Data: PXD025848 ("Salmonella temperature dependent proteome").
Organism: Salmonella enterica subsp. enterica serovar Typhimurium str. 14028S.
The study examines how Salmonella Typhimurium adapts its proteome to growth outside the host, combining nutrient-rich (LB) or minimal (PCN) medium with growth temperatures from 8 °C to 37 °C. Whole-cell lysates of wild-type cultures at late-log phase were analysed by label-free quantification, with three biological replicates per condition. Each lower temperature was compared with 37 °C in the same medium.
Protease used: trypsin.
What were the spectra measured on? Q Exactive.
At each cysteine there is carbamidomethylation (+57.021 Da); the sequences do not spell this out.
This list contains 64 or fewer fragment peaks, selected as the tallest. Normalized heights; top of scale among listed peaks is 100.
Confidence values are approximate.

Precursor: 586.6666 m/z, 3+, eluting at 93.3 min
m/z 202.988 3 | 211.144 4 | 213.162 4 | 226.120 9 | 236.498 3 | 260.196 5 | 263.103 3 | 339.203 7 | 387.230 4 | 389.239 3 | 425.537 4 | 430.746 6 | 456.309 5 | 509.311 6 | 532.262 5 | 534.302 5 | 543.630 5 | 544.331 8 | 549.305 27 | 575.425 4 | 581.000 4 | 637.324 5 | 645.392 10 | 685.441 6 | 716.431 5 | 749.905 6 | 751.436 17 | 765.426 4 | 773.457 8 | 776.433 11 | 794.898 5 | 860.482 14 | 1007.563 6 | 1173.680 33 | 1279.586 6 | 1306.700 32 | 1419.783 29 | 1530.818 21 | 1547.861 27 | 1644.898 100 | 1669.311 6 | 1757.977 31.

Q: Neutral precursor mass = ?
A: First m/z − 1.00728, then × 3: 1756.978 Da.

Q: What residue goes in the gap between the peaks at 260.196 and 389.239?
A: The distance between the peaks is 129.043, which fits the residue mass of glutamate (E), 129.043.

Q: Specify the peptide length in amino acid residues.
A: The peptide has 17 residues.

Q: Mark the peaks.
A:
211.144 b_2
226.120 int PQ
260.196 y_2
339.203 b_3
387.230 y_8^2+
389.239 y_3
430.746 y_9^2+
509.311 b_5
645.392 y_6
716.431 y_7
749.905 b_15^2+
751.436 b_7
765.426 y_15-18^2+
773.457 y_8
860.482 y_9
1007.563 y_10
1306.700 y_13
1419.783 y_14
1530.818 y_15-17
1547.861 y_15
1644.898 y_16
1757.977 parent

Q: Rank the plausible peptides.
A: LPQLGIEFSGAGAKELK
Estimated confidence: almost certain

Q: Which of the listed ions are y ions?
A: y2, y3, y6, y7, y8, y9, y10, y13, y14, y15 and y16.

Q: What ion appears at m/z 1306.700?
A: It is y_13 at m/z 1306.700: the last 13 residues (GIEFSGAGAKELK), charge 1+.

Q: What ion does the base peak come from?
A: m/z 1644.898 corresponds to y_16, i.e. the last 16 residues (PQLGIEFSGAGAKELK), charge 1+.